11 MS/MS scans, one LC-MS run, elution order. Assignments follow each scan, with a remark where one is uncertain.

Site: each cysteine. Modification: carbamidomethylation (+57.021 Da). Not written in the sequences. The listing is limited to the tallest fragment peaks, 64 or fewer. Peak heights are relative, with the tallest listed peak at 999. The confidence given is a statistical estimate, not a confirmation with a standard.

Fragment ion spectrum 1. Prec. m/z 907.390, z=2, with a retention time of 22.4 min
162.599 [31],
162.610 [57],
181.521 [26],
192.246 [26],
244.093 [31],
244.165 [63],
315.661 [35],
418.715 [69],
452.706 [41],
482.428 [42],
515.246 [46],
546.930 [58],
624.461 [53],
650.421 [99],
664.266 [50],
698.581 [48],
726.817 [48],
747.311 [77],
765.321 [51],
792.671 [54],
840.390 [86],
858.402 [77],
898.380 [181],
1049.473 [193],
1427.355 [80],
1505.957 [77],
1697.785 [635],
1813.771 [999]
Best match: (-17.03)-QPSSGHSTPAGTPQSS(+79.97)PK
Conf.: very weak, 35%
Close rivals: (-17.03)-QPSSGHSTPAGT(+79.97)PQSSPK (very weak, 15%); (-17.03)-QPSSGHSTPAGTPQS(+79.97)SPK (very weak, 10%); another sequence or form (weak, 40%)
Positional isomers that this scan does not fully resolve.
Assigned peaks for the leading candidate: 244.165 = y(2); 664.266 = b(7); 747.311 = b(8)-18; 765.321 = b(8); 858.402 = precursor-98^2+; 898.380 = precursor-18^2+; 1049.473 = y(10); 1813.771 = precursor

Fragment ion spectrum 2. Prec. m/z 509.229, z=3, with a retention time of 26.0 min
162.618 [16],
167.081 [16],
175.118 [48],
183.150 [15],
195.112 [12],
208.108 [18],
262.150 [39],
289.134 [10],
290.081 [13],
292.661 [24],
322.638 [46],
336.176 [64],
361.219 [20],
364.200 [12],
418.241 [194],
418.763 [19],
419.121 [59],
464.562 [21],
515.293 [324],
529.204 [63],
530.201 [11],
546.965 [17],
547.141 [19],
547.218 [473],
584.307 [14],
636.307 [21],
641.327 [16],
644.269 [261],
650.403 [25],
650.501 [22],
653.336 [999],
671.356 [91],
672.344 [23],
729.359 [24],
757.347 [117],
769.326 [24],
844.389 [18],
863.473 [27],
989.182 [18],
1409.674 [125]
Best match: KCEEPLSS(+79.97)PGVSR
Conf.: very strong, 99%
Calculated mass: 1524.6644 Da; Share of listed intensity explained: 57%; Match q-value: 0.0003; Source protein: Protein phosphatase methylesterase 1 (LOC113038573, A0A6P6IW06)
Assigned peaks: 175.118 = y(1); 262.150 = y(2); 289.134 = b(2); 290.081 = internal-CE; 292.661 = y(6)-98^2+; 322.638 = b(5)^2+; 336.176 = y(7)-98^2+; 361.219 = y(3); 418.241 = y(4); 419.121 = internal-CEE; 515.293 = y(5); 529.204 = b(4)-18; 530.201 = b(4)-17; 547.218 = b(4); 584.307 = y(6)-98; 644.269 = b(5); 671.356 = y(7)-98; 729.359 = a(6); 757.347 = b(6); 769.326 = y(7); 844.389 = b(7)

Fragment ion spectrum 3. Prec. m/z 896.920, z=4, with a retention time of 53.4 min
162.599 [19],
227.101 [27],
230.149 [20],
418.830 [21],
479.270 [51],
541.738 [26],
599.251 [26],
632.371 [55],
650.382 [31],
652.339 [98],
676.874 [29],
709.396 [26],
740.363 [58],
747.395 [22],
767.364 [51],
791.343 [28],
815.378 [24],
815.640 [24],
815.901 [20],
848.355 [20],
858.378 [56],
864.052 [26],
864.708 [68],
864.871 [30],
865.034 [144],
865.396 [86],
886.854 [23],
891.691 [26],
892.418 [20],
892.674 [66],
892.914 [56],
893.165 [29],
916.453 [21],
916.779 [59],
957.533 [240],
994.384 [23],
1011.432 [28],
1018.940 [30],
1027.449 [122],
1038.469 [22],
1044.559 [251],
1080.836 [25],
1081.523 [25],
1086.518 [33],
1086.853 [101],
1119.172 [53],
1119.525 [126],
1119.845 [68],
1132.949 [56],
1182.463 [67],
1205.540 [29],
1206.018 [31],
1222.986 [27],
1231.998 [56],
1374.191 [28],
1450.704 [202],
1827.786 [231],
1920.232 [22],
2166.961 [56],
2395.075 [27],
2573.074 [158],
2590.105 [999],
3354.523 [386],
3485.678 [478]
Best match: KTPEGSAS(+79.97)PVQGQHGATNPELENMSPLDKAQSAK
Conf.: moderate, 70%
Close rivals: KTPEGS(+79.97)ASPVQGQHGATNPELENMSPLDKAQSAK (very weak, 20%); another sequence or form (very weak, 10%)
Positional isomers that this scan does not fully resolve.
Source protein: Mitochondrial import receptor subunit TOM70 (LOC113050608, A0A6P6KCE3)
Assigned peaks for the leading candidate: 230.149 = b(2); 479.270 = y(9)^2+; 632.371 = y(6); 740.363 = b(8)-98; 747.395 = y(7); 892.418 = precursor-18^4+; 892.674 = precursor-17^4+; 916.453 = y(26)^3+; 916.779 = y(26)^3+ isotope; 957.533 = y(9); 1018.940 = b(20)-17^2+; 1027.449 = b(20)^2+; 1044.559 = y(10); 1119.172 = y(32)^3+; 1119.525 = y(21)^2+; 1205.540 = b(23)^2+; 1374.191 = y(26)^2+; 1827.786 = b(18); 2166.961 = b(21)

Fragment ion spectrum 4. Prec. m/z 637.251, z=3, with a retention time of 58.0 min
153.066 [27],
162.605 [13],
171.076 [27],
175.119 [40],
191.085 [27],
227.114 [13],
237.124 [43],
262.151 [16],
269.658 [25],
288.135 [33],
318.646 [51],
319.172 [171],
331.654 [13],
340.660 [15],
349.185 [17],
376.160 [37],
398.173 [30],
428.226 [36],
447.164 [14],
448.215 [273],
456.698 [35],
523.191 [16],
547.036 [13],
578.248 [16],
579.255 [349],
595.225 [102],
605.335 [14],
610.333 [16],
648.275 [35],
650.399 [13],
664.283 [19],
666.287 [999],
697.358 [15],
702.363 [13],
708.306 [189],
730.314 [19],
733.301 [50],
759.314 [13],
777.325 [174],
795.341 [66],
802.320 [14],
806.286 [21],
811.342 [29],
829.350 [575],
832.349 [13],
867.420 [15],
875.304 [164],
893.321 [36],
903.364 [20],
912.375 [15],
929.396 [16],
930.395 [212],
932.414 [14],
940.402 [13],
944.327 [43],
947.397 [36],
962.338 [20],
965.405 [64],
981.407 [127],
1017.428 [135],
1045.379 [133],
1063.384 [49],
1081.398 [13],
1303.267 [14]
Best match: SRT(+79.97)TS(+79.97)LSSTYSMEGSR
Conf.: weak, 40%
Close rivals: SRTT(+79.97)S(+79.97)LSSTYSMEGSR (weak, 40%); S(+79.97)RTTS(+79.97)LSSTYSMEGSR (very weak, 15%)
Positional isomers that this scan does not fully resolve.
Assigned peaks for the leading candidate: 175.119 = y(1); 227.114 = b(2)-17; 262.151 = y(2); 319.172 = y(3); 398.173 = b(7)-98^2+; 428.226 = b(4)-98; 447.164 = b(7)^2+; 448.215 = y(4); 456.698 = y(8)-18^2+; 579.255 = y(5); 595.225 = b(5)-98; 648.275 = y(6)-18; 666.287 = y(6); 708.306 = b(6)-98; 795.341 = b(7)-98; 806.286 = b(6); 811.342 = y(7)-18; 829.350 = y(7); 875.304 = b(7)-18; 893.321 = b(7); 930.395 = y(8); 962.338 = b(8)-18; 1017.428 = y(9); 1063.384 = b(9)-18; 1081.398 = b(9)

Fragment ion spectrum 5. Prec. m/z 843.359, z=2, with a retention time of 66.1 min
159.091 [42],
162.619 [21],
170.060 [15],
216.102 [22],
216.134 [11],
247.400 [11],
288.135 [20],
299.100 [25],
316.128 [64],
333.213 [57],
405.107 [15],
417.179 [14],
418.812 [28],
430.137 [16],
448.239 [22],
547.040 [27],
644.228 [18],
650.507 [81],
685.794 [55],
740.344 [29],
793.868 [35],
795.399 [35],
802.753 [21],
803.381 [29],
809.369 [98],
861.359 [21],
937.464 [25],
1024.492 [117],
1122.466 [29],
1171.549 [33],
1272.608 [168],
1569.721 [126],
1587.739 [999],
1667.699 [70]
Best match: WETFSKS(+79.97)YEDSVK
Conf.: strong, 95%
Calculated mass: 1684.7022 Da; Share of listed intensity explained: 32%
Assigned peaks: 159.091 = immonium W; 288.135 = a(2); 316.128 = b(2); 333.213 = y(3); 417.179 = b(3); 448.239 = y(4); 685.794 = y(11)^2+; 740.344 = y(6); 809.369 = y(7)-98; 937.464 = y(8)-98; 1024.492 = y(9)-98; 1122.466 = y(9); 1171.549 = y(10)-98; 1272.608 = y(11)-98

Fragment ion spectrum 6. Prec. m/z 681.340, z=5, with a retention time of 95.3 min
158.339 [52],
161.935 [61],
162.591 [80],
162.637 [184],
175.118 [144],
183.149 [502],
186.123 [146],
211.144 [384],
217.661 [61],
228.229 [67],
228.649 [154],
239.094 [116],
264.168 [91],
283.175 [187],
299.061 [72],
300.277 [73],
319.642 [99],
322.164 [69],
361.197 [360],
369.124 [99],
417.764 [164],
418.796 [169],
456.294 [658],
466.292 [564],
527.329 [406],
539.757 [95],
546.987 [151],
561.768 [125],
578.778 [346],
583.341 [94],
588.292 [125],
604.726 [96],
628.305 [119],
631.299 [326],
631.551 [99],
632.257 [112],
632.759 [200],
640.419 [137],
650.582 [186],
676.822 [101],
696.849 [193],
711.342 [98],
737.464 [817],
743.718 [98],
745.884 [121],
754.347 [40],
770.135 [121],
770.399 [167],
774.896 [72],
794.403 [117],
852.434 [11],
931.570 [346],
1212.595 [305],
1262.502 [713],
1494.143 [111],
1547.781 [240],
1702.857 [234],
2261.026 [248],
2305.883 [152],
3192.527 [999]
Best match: LPPGKPSAGDVNRPFSPPVHS(+79.97)SS(+79.97)PPPLAPLAR
Conf.: very weak, 25%
Close rivals: LPPGKPSAGDVNRPFS(+79.97)PPVHSSS(+79.97)PPPLAPLAR (very weak, 10%); LPPGKPSAGDVNRPFSPPVHSS(+79.97)S(+79.97)PPPLAPLAR (very weak, 10%); LPPGKPSAGDVNRPFS(+79.97)PPVHS(+79.97)SSPPPLAPLAR (very weak, 10%); another sequence or form (weak, 45%)
Positional isomers that this scan does not fully resolve.
Assigned peaks for the leading candidate: 175.118 = y(1); 183.149 = a(2); 186.123 = internal-GK; 211.144 = b(2); 228.649 = y(4)^2+; 264.168 = y(5)^2+; 283.175 = internal-PGK; 417.764 = y(8)^2+; 456.294 = y(4); 466.292 = y(9)^2+; 527.329 = y(5); 640.419 = y(6); 737.464 = y(7); 745.884 = y(14)-98^2+; 794.403 = y(15)-98^2+; 931.570 = y(9); 1547.781 = y(30)-98^2+; 3192.527 = y(30)

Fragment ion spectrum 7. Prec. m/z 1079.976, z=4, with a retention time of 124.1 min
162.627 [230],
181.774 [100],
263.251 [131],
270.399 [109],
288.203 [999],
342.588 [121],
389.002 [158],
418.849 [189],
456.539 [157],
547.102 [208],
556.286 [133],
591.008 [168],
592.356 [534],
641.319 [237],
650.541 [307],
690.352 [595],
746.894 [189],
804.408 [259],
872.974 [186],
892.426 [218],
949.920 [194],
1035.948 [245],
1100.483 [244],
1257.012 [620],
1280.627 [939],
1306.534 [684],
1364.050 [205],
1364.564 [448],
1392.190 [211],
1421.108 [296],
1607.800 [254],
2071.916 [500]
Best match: HKLNVPETMTEVLDVS(+79.97)DEEGDDTMTGDGGEYLRAEDLR
Conf.: strong, 90%
Calculated mass: 4315.8774 Da; Share of listed intensity explained: 66%; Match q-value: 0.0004; Source protein: Ankyrin-2b isoform X13 (ank2b, A0A6P6PS33)
Assigned peaks: 288.203 = y(2); 592.356 = b(5); 690.352 = b(12)^2+; 746.894 = b(13)^2+; 804.408 = b(14)^2+; 892.426 = y(16)^2+; 949.920 = y(17)^2+; 1035.948 = y(19)^2+; 1100.483 = y(20)^2+; 1257.012 = y(23)-98^2+; 1280.627 = b(11); 1306.534 = y(24)-98^2+; 1364.050 = y(25)-98^2+; 1607.800 = b(14); 2071.916 = b(37)^2+

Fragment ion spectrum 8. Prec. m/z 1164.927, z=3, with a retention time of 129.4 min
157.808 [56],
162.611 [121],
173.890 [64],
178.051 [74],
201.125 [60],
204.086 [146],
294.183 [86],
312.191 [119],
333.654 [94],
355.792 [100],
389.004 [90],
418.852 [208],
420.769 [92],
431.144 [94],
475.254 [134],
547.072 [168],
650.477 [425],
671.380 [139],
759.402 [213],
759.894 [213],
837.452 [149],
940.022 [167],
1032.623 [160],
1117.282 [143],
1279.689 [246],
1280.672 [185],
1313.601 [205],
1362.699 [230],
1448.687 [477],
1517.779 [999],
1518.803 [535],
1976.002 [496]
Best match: YPLTPVPS(+79.97)PPSTPHPTLIPPLSCPPHVGSLTR
Conf.: weak, 55%
Close rivals: another sequence or form (weak, 45%)
Assigned peaks: 294.183 = internal-PVP; 312.191 = internal-PLT; 475.254 = b(4); 671.380 = b(6); 759.402 = y(14)^2+; 837.452 = b(8)-98; 1279.689 = y(24)^2+; 1976.002 = b(18)

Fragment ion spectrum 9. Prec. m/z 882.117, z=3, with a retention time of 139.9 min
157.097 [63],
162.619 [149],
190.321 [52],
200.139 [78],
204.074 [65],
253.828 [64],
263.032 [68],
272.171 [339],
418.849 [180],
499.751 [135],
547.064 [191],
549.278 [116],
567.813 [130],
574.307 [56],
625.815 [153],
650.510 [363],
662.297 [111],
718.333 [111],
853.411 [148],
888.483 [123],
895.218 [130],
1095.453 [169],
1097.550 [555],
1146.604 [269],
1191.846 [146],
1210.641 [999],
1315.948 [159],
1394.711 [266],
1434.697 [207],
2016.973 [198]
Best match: LPEFRPEEVLPSPTLQSLATS(+79.97)PR
Conf.: weak, 45%
Close rivals: LPEFRPEEVLPSPTLQS(+79.97)LATSPR (very weak, 10%); another sequence or form (weak, 45%)
Positional isomers that this scan does not fully resolve.
Assigned peaks for the leading candidate: 272.171 = y(2); 499.751 = b(8)^2+; 549.278 = b(9)^2+; 625.815 = y(11)^2+; 1097.550 = b(9); 1210.641 = b(10); 1394.711 = b(12); 1434.697 = y(13)

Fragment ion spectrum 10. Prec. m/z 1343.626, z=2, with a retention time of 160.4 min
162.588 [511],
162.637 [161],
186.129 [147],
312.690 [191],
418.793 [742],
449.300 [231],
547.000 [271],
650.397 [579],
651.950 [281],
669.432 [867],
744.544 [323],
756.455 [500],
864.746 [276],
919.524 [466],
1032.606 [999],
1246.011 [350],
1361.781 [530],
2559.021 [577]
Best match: LENEGS(+79.97)DEELETDILYSPQIALK
Conf.: weak, 55%
Close rivals: another sequence or form (weak, 45%)
Assigned peaks: 669.432 = y(6); 756.455 = y(7); 919.524 = y(8); 1032.606 = y(9); 1361.781 = y(12)

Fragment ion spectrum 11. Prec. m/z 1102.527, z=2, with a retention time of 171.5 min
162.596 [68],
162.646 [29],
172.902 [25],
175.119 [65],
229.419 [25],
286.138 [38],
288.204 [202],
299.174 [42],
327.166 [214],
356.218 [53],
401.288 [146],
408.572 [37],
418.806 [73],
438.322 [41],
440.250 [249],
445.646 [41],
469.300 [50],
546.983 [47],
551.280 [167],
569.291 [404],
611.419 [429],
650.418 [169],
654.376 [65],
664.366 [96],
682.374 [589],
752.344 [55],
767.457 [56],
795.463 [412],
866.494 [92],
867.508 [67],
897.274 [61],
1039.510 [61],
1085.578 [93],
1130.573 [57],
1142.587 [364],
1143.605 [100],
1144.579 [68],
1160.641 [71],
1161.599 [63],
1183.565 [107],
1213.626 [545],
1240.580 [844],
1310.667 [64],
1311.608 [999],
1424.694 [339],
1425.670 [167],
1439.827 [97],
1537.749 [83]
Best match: S(+79.97)GSILELIAGGSTCS(+79.97)PLLLR
Conf.: moderate, 75%
Close rivals: SGS(+79.97)ILELIAGGSTCS(+79.97)PLLLR (very weak, 15%)
Positional isomers that this scan does not fully resolve.
Assigned peaks for the leading candidate: 175.119 = y(1); 288.204 = y(2); 299.174 = internal-IAGG; 327.166 = b(4)-98; 356.218 = internal-ILE; 401.288 = y(3); 440.250 = b(5)-98; 469.300 = internal-ILEL; 569.291 = b(6)-98; 611.419 = y(5); 682.374 = b(7)-98; 795.463 = b(8)-98; 866.494 = b(9)-98; 1039.510 = y(8); 1085.578 = y(10)-98; 1142.587 = y(11)-98; 1183.565 = y(10); 1213.626 = y(12)-98; 1240.580 = y(11); 1311.608 = y(12); 1424.694 = y(13); 1439.827 = y(14)-98

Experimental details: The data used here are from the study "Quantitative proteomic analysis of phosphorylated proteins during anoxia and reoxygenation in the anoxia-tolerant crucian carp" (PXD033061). Sample origin: Carassius carassius. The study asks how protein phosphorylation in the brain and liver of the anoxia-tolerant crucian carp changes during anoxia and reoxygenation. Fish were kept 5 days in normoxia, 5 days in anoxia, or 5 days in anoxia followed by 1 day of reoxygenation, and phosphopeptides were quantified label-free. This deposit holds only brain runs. Brain tissue lysed, acetone-precipitated, reduced, alkylated and trypsin-digested; phosphopeptides enriched on TiO2; nano-LC C18 50 cm, 180 min gradient; Q Exactive data-dependent top-10 HCD, label-free quantitation. Conditions of this sample: material: brain; extract: phosphopeptides (TiO2 enrichment). Digestion of the proteins employed trypsin. Instrument | Q Exactive.